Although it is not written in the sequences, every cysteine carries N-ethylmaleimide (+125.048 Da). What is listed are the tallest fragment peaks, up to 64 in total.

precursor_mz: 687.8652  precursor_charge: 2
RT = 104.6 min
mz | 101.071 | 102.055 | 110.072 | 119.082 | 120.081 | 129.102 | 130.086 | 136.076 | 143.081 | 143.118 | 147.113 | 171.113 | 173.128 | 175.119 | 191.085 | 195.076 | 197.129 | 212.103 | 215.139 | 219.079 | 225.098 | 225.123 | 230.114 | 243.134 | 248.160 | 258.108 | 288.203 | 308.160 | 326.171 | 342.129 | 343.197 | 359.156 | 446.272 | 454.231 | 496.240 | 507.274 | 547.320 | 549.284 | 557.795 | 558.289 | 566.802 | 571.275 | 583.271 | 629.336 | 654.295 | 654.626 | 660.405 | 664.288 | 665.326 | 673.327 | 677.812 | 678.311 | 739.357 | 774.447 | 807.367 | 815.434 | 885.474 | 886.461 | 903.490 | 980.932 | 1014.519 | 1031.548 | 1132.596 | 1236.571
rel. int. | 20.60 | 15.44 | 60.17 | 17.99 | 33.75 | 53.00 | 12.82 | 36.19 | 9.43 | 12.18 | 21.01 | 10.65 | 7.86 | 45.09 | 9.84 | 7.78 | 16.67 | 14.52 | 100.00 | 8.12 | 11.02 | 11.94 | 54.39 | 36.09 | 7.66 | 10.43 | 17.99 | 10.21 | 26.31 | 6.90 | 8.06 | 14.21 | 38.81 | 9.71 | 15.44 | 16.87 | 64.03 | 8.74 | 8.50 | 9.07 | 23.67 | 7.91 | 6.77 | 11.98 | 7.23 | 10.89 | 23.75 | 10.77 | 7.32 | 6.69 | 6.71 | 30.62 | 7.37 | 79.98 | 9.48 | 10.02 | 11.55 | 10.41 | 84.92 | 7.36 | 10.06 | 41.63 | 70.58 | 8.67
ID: EITQENLTGTLR, probability 0.99
PTMs: none | Chemical formula: C57H99N17O22 | Monoisotopic mass: 1373.7151 Da | Precursor error: +0.6 ppm | Explained intensity: 63% | Bond coverage: 9 of 11 | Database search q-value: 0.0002 | Observed mass: 1373.716 Da | Stretches of unproven order: E1-I2, G9-T10
Ion assignments: 175.12 -> y1+, 288.20 -> y2+, 446.27 -> y4+, 547.32 -> y5+, 660.41 -> y6+, 774.45 -> y7+, 903.49 -> y8+, 1031.55 -> y9+, 1132.60 -> y10+, 566.80 -> y10++, 243.13 -> b2+, 885.47 -> y8-H2O+, 886.46 -> y8-NH3+, 1014.52 -> y9-NH3+, 507.27 -> y9-H2O++, 557.80 -> y10-H2O++, 558.29 -> y10-NH3++, 225.12 -> b2-H2O+, 326.17 -> b3-H2O+, 454.23 -> b4-H2O+, 583.27 -> b5-H2O+, 102.06 -> a1+, 215.14 -> a2+, 212.10 -> internal-TQ-H2O, 230.11 -> internal-TQ, 258.11 -> internal-QE, 343.20 -> internal-ITQ, 359.16 -> internal-TQE, 101.07 -> Imm-Q

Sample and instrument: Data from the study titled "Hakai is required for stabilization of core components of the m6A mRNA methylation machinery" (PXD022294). This sample is of Drosophila melanogaster origin. Sample details: strain: S2R+; material: cells; genotype: control knockdown (lacZ dsRNA). The protein sample was treated with trypsin for digestion. Acquisition details: instrument Q Exactive Plus, fragmentation HCD.